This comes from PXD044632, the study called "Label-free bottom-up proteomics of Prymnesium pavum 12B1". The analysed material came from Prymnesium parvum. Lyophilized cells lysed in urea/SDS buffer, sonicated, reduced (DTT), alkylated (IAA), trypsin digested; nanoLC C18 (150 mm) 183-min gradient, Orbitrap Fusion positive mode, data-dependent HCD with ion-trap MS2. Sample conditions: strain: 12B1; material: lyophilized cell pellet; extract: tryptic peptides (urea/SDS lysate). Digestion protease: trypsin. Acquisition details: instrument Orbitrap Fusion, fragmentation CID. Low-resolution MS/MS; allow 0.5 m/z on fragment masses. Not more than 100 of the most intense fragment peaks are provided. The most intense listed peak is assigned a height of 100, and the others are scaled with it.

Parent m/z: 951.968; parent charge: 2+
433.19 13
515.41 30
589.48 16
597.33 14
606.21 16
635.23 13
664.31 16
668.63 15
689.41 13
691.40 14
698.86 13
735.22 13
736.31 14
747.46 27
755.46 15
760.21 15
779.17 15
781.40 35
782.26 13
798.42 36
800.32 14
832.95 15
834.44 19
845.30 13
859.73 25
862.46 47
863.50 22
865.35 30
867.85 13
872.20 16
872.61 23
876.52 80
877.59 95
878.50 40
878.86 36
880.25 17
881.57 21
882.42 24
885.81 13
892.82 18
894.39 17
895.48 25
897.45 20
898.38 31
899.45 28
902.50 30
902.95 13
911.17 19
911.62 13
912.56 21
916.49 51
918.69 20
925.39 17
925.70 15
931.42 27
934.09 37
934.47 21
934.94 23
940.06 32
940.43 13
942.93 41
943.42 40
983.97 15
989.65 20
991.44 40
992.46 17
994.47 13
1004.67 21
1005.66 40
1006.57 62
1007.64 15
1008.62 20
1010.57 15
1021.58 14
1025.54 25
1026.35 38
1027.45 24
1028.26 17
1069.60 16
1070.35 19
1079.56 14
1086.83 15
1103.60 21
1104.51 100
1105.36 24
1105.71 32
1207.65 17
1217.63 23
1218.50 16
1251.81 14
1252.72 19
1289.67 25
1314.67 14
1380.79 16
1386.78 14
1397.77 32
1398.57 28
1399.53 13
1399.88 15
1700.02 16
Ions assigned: y5 = 589.48, y7 = 747.46, y8 = 862.46, y9 = 991.44, y10 = 1104.51, y11 = 1217.63, b9 = 912.56, b13 = 1314.67, b8-H2O = 781.40, b9-H2O = 894.39, prec-H2O²⁺ = 942.93, y8+i = 863.50, y9+i = 992.46, y10+i = 1105.36, y11+i = 1218.50
Proposed peptide: EANGNEALLEDASTSLLR (90%)
Molecular formula: C78H131N23O32
Calculated monoisotopic mass: 1901.9330 Da
Share of listed intensity explained: 19%
Bonds covered: 6 of 17
Protein: Armadillo repeat-containing protein 8 (AB1Y20_017624, A0AB34JKS0)
Protein positions: 170-187
Measured neutral mass: 1901.921 Da
Stretches of unproven order: E1-A7, A12-S13, T14-R18